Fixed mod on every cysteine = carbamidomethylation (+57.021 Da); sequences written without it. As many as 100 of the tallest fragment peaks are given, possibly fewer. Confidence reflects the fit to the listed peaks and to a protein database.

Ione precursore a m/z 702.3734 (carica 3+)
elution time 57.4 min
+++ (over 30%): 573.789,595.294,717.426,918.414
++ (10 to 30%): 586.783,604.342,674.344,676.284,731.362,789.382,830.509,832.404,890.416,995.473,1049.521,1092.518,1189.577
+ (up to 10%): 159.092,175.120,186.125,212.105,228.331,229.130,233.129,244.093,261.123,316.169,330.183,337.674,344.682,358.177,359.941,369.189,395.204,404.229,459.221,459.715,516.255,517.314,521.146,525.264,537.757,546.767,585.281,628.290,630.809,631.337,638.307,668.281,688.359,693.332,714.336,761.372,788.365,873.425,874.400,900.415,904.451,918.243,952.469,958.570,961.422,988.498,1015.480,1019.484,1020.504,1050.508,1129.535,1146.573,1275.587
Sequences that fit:
1. GK(+43.01)MSTKEVDQQLLSIQTR (toss-up, 55%)
2. GKMSTK(+43.01)EVDQQLLSIQTR (long shot, 15%)
3. (+43.01)-GKMSTKEVDQQLLSIQTR (long shot, 15%)
Assignments, taking the likeliest candidate: y1 175.120, y3 404.229, y4 517.314, y5 604.342, y6 717.426, y7 830.509, y8 958.570, b2 229.130, b8 904.451, b9 1019.484, b11 1275.587, b11++ 638.307, b2-NH3 212.105, b7-NH3 788.365, b10-H2O 1129.535

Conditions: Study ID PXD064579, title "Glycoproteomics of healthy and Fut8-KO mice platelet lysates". Organism of origin: Mus musculus. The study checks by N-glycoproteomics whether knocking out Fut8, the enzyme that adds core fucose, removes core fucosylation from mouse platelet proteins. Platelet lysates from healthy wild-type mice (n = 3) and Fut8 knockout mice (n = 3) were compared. The sample: material: platelet lysate; extract: HILIC glycopeptide enrichment of tryptic peptides. Proteins were subjected to digestion with trypsin. Mass spectrometer Orbitrap Exploris 480, fragmentation HCD.